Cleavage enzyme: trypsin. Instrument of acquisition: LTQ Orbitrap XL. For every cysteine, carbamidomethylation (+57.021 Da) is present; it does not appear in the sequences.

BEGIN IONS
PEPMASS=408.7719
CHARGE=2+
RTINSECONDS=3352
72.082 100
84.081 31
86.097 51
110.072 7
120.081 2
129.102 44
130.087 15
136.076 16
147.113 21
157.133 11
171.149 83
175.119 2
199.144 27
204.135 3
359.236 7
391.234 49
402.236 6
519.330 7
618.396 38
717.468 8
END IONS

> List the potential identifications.
#1 VVVKPFK (prob. 99%)

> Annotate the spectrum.
72.08 Imm-V
84.08 Imm-K-NH3
120.08 Imm-F
129.10 y1-H2O
130.09 y1-NH3
147.11 y1
171.15 a2
199.14 b2
359.24 y6^2
391.23 y3
519.33 y4
618.40 y5
717.47 y6